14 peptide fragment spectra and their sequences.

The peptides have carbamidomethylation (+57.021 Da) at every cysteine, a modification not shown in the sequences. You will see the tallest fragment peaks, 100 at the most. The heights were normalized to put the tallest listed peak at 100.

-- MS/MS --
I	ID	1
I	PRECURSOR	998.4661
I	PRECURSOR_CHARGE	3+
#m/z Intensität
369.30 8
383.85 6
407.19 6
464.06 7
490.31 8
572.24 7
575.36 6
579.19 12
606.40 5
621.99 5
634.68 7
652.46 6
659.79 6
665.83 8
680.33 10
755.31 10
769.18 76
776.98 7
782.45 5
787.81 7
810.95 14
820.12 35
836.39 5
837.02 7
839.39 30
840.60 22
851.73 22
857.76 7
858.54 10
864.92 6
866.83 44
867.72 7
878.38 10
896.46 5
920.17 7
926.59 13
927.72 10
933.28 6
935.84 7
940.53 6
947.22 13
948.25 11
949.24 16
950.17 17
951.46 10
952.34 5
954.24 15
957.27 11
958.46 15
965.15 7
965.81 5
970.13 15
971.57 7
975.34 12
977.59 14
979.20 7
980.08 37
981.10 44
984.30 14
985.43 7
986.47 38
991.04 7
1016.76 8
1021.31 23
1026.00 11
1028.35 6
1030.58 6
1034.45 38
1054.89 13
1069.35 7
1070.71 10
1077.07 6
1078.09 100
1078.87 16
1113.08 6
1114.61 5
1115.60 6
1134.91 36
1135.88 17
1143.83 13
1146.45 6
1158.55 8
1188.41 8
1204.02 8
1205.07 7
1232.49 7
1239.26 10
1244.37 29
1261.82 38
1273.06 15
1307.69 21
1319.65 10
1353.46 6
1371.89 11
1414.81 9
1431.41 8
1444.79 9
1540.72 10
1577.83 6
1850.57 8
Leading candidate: VEEPVTAISTSM[+15.9949]PSIEEGVANEEAGSESK (probable)
Backbone bonds with an ion: 11 of 28
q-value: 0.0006
Protein match: AIG1-type G domain-containing protein (KP509_01G052900, A0A8T2VGX8)
Annotated peaks: 1078.09 y21 2+ | 866.83 y17 2+ | 1034.45 y20 2+ | 1134.91 y22 2+ or b22-H2O 2+ | 839.39 b8 | 1244.37 b24 2+ | 1021.31 y10 | 950.17 y9 | 1273.06 b25 2+ | 984.30 y19 2+ | 926.59 b9 | 1143.83 b22 2+ | 1070.71 b21-H2O 2+ | 1540.72 b15-H2O | 927.72 b9 isotope | 940.53 y18 2+ | 933.28 y9-NH3 | 836.39 y8 | 1114.61 b11

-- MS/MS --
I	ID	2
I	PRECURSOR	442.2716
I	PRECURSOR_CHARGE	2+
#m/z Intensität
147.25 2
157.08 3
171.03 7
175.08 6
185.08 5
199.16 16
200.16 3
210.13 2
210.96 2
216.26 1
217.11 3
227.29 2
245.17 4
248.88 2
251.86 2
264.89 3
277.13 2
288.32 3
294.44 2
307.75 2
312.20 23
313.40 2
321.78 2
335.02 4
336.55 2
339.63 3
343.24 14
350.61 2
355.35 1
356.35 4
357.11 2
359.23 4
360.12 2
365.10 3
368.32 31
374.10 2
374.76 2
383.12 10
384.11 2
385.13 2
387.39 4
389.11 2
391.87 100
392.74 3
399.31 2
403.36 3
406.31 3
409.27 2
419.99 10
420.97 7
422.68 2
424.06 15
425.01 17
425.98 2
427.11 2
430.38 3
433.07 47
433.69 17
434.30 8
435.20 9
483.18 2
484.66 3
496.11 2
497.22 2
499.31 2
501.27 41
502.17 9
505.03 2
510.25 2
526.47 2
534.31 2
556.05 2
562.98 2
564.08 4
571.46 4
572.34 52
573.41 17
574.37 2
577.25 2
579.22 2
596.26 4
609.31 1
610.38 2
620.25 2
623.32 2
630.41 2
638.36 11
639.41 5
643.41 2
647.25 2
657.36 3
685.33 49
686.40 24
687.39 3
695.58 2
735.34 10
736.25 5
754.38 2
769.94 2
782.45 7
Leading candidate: TPLANVIR (confident)
Backbone bonds with an ion: 6 of 7
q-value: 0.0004
Annotated peaks: 391.87 y7 2+ | 572.34 y5 | 685.33 y6 | 433.07 parent-H2O 2+ | 501.27 y4 | 686.40 y6 isotope | 312.20 b3 | 573.41 y5 isotope | 199.16 b2 | 343.24 y6 2+ | 383.12 b4 | 502.17 y4 isotope | 171.03 a2 | 782.45 y7 | 175.08 y1 | 596.26 b6 | 365.10 b4-H2O | 288.32 y2 | 157.08 y1-H2O | 384.11 b4 isotope

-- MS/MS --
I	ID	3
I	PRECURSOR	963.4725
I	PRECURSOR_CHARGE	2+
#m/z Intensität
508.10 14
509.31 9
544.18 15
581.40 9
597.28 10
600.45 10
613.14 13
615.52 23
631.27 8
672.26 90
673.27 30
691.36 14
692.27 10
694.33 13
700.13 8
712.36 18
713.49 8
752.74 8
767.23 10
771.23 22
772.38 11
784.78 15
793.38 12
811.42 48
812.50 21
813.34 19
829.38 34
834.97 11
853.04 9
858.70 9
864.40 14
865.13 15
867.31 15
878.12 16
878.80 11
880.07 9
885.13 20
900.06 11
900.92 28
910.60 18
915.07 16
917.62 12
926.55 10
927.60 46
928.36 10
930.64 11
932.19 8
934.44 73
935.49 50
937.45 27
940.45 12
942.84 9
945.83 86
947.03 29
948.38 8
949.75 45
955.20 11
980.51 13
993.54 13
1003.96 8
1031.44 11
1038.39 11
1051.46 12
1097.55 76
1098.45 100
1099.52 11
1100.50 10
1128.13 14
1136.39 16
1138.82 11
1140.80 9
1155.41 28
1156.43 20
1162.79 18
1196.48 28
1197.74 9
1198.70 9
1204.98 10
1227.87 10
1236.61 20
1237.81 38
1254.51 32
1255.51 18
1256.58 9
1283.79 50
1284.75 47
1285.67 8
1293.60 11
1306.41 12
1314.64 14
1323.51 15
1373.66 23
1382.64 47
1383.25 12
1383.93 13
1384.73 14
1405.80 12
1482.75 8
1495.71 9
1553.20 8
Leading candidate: DGASGGVVSVYYVGPQGWK (probable)
Backbone bonds with an ion: 7 of 18
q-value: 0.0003
Protein match: Proteasome subunit beta (KP509_28G031800, A0A8T2RAY0)
Annotated peaks: 672.26 y6 | 1097.55 y9 | 934.44 y8 | 1283.79 y11 | 935.49 y8 isotope | 811.42 b10-H2O | 1284.75 y11 isotope | 1382.64 y12 | 829.38 b10 | 1254.51 b13 | 673.27 y6 isotope | 1196.48 y10 | 1155.41 b12 | 771.23 y7 | 812.50 b10-H2O isotope | 1156.43 b12 isotope | 1236.61 b13-H2O | 712.36 b9-H2O | 1255.51 b13 isotope | 544.18 b7 | 772.38 y7 isotope | 1293.60 b14-H2O | 597.28 y5-H2O | 713.49 b9-H2O isotope

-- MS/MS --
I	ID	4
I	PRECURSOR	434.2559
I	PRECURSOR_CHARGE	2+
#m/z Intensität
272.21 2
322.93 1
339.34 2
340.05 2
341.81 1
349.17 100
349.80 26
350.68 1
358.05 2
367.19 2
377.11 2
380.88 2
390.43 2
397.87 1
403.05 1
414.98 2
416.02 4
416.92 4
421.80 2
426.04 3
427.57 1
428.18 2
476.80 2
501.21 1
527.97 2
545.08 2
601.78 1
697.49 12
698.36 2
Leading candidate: VAPVTQPR (probable)
Backbone bonds with an ion: 2 of 7
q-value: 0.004
Annotated peaks: 349.17 y6 2+ or b4-H2O | 697.49 y6 | 272.21 y2 | 339.34 a4 | 698.36 y6 isotope

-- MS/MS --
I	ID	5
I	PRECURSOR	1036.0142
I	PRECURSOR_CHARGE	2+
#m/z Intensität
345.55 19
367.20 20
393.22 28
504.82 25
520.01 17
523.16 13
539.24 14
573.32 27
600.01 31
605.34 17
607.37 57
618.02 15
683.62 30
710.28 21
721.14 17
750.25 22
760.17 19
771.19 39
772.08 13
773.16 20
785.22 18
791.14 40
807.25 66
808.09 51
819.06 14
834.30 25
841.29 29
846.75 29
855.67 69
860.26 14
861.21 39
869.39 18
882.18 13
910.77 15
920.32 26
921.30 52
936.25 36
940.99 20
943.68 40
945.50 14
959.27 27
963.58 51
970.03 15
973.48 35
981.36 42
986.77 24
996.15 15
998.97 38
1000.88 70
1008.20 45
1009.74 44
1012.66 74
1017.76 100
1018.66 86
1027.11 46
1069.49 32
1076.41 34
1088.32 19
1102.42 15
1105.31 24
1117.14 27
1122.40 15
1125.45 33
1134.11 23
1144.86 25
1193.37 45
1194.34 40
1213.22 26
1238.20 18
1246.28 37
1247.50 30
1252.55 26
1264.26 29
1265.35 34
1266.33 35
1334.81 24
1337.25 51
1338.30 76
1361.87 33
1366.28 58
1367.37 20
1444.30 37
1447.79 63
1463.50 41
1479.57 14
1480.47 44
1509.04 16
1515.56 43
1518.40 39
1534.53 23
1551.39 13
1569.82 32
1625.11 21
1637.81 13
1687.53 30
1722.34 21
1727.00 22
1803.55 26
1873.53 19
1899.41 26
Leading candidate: AYQAASNTAGTDLPSTHPIR (confident)
Backbone bonds with an ion: 5 of 19
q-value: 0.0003
Protein match: 14-3-3 domain-containing protein (KP509_22G004100, A0A8T2S5G4)
Annotated peaks: 807.25 y7 or b8 | 1027.11 parent-H2O 2+ | 1193.37 y11 | 1194.34 y11 isotope | 861.21 b9-NH3 | 1264.26 b13 or y12 | 920.32 y8 | 710.28 y6 | 367.20 y3-H2O | 860.26 b9-H2O | 1479.57 y14 | 1637.81 y16

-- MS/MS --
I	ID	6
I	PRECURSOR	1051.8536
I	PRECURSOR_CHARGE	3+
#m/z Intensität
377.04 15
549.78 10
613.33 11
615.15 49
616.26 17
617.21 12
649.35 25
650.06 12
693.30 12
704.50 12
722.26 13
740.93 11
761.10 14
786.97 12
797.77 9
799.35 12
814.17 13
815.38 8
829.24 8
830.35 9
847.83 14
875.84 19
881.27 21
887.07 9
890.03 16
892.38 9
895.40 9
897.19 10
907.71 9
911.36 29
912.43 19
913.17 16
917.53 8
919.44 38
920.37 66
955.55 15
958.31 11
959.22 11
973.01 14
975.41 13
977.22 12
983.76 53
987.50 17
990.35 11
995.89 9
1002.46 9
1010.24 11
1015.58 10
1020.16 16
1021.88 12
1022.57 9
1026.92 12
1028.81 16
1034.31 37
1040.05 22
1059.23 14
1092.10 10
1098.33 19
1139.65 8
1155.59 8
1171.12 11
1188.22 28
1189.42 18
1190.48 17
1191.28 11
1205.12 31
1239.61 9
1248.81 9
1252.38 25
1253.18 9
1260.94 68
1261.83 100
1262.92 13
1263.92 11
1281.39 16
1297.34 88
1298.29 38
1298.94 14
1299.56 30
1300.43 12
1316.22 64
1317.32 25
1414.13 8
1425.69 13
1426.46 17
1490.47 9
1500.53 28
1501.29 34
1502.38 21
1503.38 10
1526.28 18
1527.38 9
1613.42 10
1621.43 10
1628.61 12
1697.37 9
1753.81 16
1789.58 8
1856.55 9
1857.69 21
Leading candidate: QQAESSSGNGLEQPITTQPELETIPLTER (probable)
Backbone bonds with an ion: 9 of 28
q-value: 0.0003
Protein match: Uncharacterized protein (KP509_07G019100, A0A8T2UCG8)
Annotated peaks: 1261.83 y23 2+ | 1297.34 y11 | 1260.94 b24-H2O 2+ | 1316.22 b13 | 983.76 y17 2+ | 615.15 y5 | 1298.29 y11 isotope | 919.44 y16 2+ | 1188.22 b12 | 1317.32 b13 isotope | 1098.33 b21 2+ | 616.26 y5 isotope | 1059.23 b11 | 1425.69 b27 2+ or y12 | 814.17 y14 2+ or b16 2+ | 977.22 b19 2+ | 958.31 y8 | 1856.55 b18 | 829.24 y7

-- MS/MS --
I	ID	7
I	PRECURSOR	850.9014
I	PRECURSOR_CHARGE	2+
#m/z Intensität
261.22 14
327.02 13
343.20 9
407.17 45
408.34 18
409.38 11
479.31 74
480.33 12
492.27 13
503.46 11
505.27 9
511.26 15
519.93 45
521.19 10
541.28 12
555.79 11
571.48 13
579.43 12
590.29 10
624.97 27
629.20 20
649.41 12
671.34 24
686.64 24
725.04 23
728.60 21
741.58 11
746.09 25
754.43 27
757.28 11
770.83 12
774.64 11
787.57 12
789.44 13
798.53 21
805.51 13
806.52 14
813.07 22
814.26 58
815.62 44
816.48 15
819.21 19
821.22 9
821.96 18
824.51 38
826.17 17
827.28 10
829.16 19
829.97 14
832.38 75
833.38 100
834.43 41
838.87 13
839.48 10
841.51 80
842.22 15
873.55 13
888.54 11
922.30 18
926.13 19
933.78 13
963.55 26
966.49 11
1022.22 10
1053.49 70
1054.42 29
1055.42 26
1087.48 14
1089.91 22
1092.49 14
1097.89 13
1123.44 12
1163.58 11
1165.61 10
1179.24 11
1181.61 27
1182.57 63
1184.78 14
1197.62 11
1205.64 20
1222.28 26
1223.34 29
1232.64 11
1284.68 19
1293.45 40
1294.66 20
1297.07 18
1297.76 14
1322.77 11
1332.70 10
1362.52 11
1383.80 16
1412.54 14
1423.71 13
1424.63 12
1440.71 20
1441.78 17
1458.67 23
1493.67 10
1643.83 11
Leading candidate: NEYIQSCDIVAFNK (confident)
Backbone bonds with an ion: 9 of 13
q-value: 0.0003
Annotated peaks: 841.51 parent-H2O 2+ | 479.31 y4 | 1053.49 y9 | 519.93 b4 | 407.17 b3 | 1293.45 b11 | 1054.42 y9 isotope | 1181.61 y10 | 1440.71 b12 or y12-NH3 | 806.52 y7 | 261.22 y2 | 789.44 y7-NH3 | 492.27 a4 | 480.33 y4 isotope | 1123.44 b9 | 966.49 y8 | 1163.58 y10-H2O

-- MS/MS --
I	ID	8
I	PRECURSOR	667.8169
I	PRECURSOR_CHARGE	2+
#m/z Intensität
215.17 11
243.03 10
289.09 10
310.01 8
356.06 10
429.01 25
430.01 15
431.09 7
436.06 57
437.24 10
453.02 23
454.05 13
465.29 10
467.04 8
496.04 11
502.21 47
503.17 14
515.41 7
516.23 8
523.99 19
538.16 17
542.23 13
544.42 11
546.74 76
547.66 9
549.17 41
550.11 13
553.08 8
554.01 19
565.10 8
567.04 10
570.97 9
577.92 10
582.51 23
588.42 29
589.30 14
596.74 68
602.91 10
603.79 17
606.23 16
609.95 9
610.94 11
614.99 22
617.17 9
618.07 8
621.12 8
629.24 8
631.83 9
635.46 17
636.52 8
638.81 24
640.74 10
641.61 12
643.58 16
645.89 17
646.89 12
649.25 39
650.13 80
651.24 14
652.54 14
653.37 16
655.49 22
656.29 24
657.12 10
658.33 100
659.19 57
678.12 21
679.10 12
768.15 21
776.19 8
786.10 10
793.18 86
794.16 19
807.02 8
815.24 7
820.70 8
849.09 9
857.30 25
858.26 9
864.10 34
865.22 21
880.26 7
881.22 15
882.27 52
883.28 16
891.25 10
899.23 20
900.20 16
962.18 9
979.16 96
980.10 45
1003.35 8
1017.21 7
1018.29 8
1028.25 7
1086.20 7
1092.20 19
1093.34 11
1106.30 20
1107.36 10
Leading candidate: ELIDADEIM[+15.9949]NR (confident)
Backbone bonds with an ion: 8 of 10
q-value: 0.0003
Protein match: Uncharacterized protein (KP509_34G055000, A0A8T2QK62)
Annotated peaks: 658.33 parent-H2O 2+ | 979.16 y8 | 793.18 y6 | 546.74 y9 2+ | 436.06 y3 | 980.10 y8 isotope | 549.17 y4 | 864.10 y7 | 453.02 b4-H2O | 768.15 b7-H2O | 678.12 y5 | 865.22 y7 isotope | 899.23 b8 | 794.16 y6 isotope | 1092.20 y9 | 881.22 b8-H2O | 550.11 y4 isotope | 1093.34 y9 isotope | 437.24 y3 isotope | 356.06 b3 | 243.03 b2 | 289.09 y2 | 786.10 b7 | 962.18 y8-NH3 | 776.19 y6-NH3 | 629.24 a6 | 1018.29 a9 | 1028.25 b9-H2O

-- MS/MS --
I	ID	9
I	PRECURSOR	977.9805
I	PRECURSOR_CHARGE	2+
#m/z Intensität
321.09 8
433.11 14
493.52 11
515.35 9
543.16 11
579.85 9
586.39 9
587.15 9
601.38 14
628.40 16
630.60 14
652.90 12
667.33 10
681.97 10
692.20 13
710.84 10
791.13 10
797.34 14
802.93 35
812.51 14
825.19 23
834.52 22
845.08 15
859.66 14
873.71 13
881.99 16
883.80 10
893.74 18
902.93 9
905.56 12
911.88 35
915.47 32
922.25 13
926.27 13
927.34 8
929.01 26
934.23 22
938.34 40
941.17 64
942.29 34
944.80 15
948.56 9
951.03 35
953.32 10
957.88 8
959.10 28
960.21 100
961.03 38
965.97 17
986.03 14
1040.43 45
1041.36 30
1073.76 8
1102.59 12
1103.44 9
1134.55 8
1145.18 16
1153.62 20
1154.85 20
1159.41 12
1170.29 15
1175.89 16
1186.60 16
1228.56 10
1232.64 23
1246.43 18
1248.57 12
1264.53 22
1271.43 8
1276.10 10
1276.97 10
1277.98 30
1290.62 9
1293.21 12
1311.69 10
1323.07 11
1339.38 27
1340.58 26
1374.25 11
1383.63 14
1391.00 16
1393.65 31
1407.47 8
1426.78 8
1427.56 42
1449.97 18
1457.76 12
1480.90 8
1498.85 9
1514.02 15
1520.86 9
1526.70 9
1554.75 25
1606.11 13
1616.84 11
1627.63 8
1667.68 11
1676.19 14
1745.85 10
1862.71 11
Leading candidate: STVIGASGEISDFQQIM[+15.9949]R (confident)
Backbone bonds with an ion: 6 of 17
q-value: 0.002
Protein match: Proteasome subunit beta (KP509_08G036200, A0A8T2UCC0)
Annotated peaks: 1040.43 y8 | 915.47 b10 | 1041.36 y8 isotope | 1554.75 y14 | 1264.53 b13 | 834.52 y15 2+ | 1153.62 y9 | 1667.68 y15 | 953.32 y7

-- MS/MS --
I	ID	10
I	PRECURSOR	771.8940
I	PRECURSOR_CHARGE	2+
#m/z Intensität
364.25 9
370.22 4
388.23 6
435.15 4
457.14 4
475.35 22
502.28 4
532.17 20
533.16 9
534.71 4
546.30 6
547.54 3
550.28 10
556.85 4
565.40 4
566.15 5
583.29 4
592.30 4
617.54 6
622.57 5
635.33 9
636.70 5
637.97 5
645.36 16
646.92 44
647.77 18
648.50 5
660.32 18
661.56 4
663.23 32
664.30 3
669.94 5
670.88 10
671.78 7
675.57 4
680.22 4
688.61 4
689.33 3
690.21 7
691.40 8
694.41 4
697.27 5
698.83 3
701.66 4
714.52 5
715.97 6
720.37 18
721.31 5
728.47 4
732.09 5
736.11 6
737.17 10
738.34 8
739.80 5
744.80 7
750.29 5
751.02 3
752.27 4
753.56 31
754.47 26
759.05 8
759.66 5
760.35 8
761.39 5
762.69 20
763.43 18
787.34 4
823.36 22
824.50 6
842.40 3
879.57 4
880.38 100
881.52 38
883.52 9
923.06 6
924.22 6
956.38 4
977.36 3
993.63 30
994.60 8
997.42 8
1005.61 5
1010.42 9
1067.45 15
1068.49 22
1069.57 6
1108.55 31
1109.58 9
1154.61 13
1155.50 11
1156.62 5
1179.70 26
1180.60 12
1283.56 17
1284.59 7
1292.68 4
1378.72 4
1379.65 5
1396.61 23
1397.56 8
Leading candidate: SYLADIGYNASQIK (confident)
Backbone bonds with an ion: 12 of 13
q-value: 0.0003
Protein match: Lipocalin/cytosolic fatty-acid binding domain-containing protein (KP509_12G059300, A0A8T2TM79)
Annotated peaks: 880.38 y8 | 646.92 y12 2+ | 881.52 y8 isotope | 663.23 b6 | 1108.55 y10 | 993.63 y9 | 1179.70 y11 | 1396.61 b13 | 1068.49 b10 | 823.36 y7 | 475.35 y4 | 762.69 parent-H2O 2+ | 532.17 b5-H2O | 660.32 y6 | 720.37 b7 | 1283.56 b12 | 645.36 b6-H2O | 1180.60 y11 isotope | 550.28 b5 | 635.33 a6 | 364.25 b3 | 883.52 b8 | 1109.58 y10 isotope | 533.16 b5-H2O isotope | 1397.56 b13 isotope | 997.42 b9 | 994.60 y9 isotope | 1284.59 b12 isotope | 1069.57 b10 isotope | 824.50 y7 isotope | 388.23 y3 | 546.30 y5 | 721.31 b7 isotope | 1379.65 b13-NH3 | 1292.68 y12 | 370.22 y3-H2O | 435.15 b4 | 1378.72 b13-H2O | 664.30 b6 isotope

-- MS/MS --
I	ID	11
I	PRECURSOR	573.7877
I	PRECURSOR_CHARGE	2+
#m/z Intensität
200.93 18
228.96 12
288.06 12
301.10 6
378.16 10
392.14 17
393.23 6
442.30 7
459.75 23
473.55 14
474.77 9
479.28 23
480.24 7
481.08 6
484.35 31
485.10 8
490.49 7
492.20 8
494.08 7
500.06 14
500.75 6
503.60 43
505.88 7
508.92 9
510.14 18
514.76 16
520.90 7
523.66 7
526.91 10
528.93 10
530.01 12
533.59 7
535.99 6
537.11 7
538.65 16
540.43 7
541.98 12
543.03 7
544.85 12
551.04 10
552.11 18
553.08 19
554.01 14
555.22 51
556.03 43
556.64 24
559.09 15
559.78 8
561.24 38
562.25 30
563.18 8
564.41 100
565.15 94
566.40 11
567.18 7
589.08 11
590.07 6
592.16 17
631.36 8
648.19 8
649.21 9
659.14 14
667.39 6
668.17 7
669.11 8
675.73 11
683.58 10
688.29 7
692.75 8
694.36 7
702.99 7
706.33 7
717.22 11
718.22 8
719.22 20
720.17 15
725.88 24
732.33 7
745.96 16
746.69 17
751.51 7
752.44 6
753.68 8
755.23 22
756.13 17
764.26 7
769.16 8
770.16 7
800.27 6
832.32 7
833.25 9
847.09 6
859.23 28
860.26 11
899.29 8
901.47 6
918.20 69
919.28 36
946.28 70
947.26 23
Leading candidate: DIYYITGSSK (probable)
Backbone bonds with an ion: 5 of 9
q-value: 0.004
Protein match: Endoplasmin homolog (KP509_32G055000, A0A8T2QTH4)
Annotated peaks: 564.41 parent-H2O 2+ | 918.20 y8 | 555.22 b4 | 919.28 y8 isotope | 459.75 y8 2+ | 479.28 y5 | 755.23 y7 | 392.14 b3 | 592.16 y6 | 228.96 b2 | 378.16 y4 | 668.17 b5 | 537.11 b4-H2O | 480.24 y5 isotope | 901.47 y8-NH3 | 393.23 b3 isotope

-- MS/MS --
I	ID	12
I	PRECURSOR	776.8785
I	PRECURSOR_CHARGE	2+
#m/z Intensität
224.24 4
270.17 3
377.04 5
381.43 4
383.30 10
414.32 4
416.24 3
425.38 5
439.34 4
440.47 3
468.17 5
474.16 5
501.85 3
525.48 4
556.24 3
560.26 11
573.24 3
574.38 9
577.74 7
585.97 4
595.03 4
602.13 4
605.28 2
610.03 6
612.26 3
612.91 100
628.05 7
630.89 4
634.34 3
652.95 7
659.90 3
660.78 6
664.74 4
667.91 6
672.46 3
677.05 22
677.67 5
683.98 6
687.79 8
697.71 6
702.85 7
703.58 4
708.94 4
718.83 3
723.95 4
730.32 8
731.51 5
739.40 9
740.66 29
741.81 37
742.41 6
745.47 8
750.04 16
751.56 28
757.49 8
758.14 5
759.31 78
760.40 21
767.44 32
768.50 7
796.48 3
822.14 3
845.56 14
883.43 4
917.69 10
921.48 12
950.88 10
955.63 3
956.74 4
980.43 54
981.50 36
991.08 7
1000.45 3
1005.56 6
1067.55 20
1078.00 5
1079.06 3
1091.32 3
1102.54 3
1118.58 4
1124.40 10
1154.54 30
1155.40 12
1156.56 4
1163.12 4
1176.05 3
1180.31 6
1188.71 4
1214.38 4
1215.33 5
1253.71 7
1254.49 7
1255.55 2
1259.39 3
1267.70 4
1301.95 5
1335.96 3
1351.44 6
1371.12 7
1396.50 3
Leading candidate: EAVVSSPSDASSAAFK (confident)
Backbone bonds with an ion: 8 of 15
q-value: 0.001
Protein match: GST N-terminal domain-containing protein (KP509_06G069600, A0A8T2UPU3)
Annotated peaks: 980.43 y10 | 981.50 y10 isotope | 767.44 parent-H2O 2+ | 1154.54 y12 | 677.05 y14 2+ | 1067.55 y11 | 1155.40 y12 isotope | 739.40 b8-H2O | 757.49 b8 | 1253.71 y13 | 468.17 b5-H2O | 883.43 y9 | 1188.71 b13 | 573.24 b6 | 796.48 y8

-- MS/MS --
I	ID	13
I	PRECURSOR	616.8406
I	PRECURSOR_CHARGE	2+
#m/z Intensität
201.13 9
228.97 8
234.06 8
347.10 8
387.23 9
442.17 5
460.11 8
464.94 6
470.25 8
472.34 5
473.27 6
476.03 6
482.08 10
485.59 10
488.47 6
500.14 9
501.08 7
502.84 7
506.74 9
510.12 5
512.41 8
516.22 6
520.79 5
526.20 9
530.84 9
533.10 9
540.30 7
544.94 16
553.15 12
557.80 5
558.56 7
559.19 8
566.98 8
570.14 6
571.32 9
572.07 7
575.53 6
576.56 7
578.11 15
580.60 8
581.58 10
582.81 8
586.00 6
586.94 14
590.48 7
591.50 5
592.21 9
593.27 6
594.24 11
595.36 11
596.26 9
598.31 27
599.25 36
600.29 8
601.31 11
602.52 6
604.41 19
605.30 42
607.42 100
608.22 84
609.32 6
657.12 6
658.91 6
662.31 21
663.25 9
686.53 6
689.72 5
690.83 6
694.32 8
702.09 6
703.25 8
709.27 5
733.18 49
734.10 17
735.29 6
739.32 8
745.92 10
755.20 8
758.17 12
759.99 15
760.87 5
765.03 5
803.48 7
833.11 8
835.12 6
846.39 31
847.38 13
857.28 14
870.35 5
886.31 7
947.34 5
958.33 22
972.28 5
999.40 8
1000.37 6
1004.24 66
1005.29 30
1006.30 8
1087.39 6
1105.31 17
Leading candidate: VEGTLADSLISK (confident)
Backbone bonds with an ion: 8 of 11
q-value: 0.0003
Protein match: HMA domain-containing protein (KP509_01G033000, A0A8T2VJQ9)
Annotated peaks: 607.42 parent-H2O 2+ | 1004.24 y10 | 733.18 y7 | 846.39 y8 | 1005.29 y10 isotope | 662.31 y6 | 734.10 y7 isotope | 847.38 y8 isotope | 553.15 b6-H2O | 482.08 b5-H2O | 500.14 b5 | 387.23 b4 | 201.13 a2 | 571.32 b6 | 663.25 y6 isotope | 228.97 b2 | 999.40 b10 | 234.06 y2 | 755.20 b8-H2O | 347.10 y3 | 460.11 y4 | 886.31 b9 | 1000.37 b10 isotope | 947.34 y9 | 442.17 y4-H2O

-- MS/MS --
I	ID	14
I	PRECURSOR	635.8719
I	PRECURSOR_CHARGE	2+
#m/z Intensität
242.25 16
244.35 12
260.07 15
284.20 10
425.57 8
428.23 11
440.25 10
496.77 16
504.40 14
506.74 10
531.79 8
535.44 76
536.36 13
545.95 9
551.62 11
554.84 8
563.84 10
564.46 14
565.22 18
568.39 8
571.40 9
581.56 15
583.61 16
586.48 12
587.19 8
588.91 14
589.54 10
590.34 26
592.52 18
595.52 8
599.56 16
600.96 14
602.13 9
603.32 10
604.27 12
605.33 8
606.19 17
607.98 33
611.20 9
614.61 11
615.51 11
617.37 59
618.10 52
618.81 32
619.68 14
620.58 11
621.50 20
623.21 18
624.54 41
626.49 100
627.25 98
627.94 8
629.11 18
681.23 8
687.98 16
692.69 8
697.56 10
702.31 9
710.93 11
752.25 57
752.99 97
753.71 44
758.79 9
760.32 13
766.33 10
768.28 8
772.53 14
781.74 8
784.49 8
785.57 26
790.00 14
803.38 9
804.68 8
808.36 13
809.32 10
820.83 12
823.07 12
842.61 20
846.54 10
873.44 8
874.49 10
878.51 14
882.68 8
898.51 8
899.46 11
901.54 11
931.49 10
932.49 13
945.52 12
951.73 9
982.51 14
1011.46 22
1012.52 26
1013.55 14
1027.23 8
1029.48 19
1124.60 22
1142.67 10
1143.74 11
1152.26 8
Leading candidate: KLQEQAEAILK (confident)
Backbone bonds with an ion: 7 of 10
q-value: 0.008
Protein match: ATP synthase subunit b', chloroplastic (KP509_17G082700, A0A8T2SXZ4)
Annotated peaks: 626.49 parent-H2O 2+ | 1012.52 y9-NH3 | 1124.60 b10 | 1011.46 b9 | 1029.48 y9 | 260.07 y2 | 772.53 y7 | 1013.55 y9-NH3 isotope | 901.54 y8 | 1142.67 y10 | 898.51 b8

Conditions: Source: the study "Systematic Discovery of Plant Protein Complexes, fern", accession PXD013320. Derived from Ceratopteris richardii. Peptides were produced with trypsin as the protease. Measured on Orbitrap Fusion. Fragment tolerance: 0.5 m/z.